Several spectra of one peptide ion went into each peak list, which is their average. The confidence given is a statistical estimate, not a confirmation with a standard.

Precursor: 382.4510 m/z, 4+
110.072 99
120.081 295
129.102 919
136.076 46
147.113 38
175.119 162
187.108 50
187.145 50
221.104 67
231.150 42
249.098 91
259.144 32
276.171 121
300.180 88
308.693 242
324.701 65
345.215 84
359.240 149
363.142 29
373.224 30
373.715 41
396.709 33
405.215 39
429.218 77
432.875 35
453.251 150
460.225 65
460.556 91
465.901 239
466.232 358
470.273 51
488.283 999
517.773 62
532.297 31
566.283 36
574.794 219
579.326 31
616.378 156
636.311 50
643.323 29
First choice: LQHNELRPNSYR
Probability correct: 0.99
Close rivals: none
PTMs: none
Formula: C65H103N23O20
Intensity explained: 18%
Peak annotations: 175.119 -> y(1), 636.311 -> y(5), 396.709 -> y(6)++, 453.251 -> y(7)++, 517.773 -> y(8)++, 574.794 -> y(9)++, 643.323 -> y(10)++, 429.218 -> y(10)+++, 566.283 -> y(9)-NH3++, 110.072 -> imm. H, 136.076 -> imm. Y

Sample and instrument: Biological source: Escherichia coli. Fragmentation: HCD.